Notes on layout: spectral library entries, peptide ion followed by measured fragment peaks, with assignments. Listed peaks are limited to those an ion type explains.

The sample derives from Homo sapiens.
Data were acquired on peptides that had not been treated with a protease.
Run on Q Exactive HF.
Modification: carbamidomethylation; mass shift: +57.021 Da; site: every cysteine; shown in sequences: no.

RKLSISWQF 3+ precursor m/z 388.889
84.045,2104 <imm Q-NH3>
86.097,5971 <imm L/I>
120.081,10000 <imm F>
159.092,2499 <imm W>
166.087,4720 <y1>
173.129,492 <LS-CO internal>
201.123,951 <LS internal>
246.124,501 <SW-CO internal>
274.119,961 <SW internal>
277.119,2401 <y2-NH3>
467.308,354 <b4-H2O>
485.321,421 <b4>
570.410,2516 <a5>
598.404,1705 <b5>
657.441,1573 <a6>
667.424,1483 <b6-H2O>
685.436,2422 <b6>
843.522,6276 <a7>
871.518,2053 <b7>
Match confidence: 0.99